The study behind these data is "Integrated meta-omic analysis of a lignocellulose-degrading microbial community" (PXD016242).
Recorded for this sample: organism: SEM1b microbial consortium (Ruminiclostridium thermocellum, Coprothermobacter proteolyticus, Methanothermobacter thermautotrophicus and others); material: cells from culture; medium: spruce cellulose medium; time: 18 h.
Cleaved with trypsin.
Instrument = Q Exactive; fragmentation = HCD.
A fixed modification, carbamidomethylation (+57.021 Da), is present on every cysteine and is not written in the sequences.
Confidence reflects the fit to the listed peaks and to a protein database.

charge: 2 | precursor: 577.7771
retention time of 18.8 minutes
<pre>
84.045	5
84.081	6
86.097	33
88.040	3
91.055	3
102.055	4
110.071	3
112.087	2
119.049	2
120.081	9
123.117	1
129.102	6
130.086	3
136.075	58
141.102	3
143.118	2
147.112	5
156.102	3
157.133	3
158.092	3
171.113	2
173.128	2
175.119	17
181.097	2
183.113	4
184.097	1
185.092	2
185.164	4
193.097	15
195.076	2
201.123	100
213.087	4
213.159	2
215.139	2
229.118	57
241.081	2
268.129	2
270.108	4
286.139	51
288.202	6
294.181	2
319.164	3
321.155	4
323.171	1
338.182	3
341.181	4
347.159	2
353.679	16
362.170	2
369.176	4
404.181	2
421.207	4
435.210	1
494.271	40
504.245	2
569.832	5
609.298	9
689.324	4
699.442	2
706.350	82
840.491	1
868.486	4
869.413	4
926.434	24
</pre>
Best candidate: DLGYPDGVYR
Conf.: 99%
Modifications: none | Molecular formula: C52H75N13O17 | Mass error: -0.6 ppm | Matched intensity: 80% | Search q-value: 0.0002 | Organism: Methanothermobacter thermautotrophicus | Neutral mass: 1153.540 Da
Explained peaks: 86.097 (L/I immonium); 88.040 (a1); 112.087 (R-NH3 immonium); 136.075 (Y immonium); 143.118 (LG-CO internal); 158.092 (y1-NH3); 171.113 (LG internal); 175.119 (y1); 185.092 (PD-CO internal); 201.123 (a2); 213.087 (PD internal); 229.118 (b2); 268.129 (b3-H2O); 270.108 (PDG internal); 286.139 (b3); 321.155 (y2-NH3); 338.182 (y2); 353.679 (y6 2+); 369.176 (PDGV internal); 435.210 (y7 2+); 494.271 (y4); 609.298 (y5); 689.324 (y6-NH3); 706.350 (y6); 869.413 (y7); 926.434 (y8)